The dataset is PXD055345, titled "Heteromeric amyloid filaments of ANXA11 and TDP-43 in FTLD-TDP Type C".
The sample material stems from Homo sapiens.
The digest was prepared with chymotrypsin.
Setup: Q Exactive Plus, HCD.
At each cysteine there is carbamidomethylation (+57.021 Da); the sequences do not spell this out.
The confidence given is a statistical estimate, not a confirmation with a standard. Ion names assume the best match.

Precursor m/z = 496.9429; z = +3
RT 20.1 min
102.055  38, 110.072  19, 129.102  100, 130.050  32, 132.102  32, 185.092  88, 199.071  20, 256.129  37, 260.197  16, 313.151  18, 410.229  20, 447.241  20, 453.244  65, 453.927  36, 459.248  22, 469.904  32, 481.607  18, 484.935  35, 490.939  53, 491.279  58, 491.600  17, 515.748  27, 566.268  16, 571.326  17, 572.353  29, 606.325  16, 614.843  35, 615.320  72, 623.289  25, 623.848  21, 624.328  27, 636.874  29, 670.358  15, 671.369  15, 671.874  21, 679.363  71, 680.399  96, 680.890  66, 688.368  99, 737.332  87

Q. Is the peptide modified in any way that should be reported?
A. Yes, record acetylation on the N-terminus.

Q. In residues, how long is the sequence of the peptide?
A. 13 residues.

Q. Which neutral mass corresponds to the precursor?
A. Result 1487.807 Da; calc: (m/z − 1.00728) × 3.

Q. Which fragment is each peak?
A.
y1 +L: 132.102
y2 +K: 260.197
y10++: 572.353
y11++ +E: 636.874
y12+++ +S: 453.927
b1 +(+42.01)-S: 130.050
b9++: 515.748
b11++ +AK: 615.320
b12++ +K: 679.363
y12-NH3++: 671.874
b2-H2O: 199.071
b12-H2O++: 670.358
a1: 102.055
precursor-H2O+++: 490.939

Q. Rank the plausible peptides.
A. (+42.01)-SSEVSARRDAKKL
Confidence: secure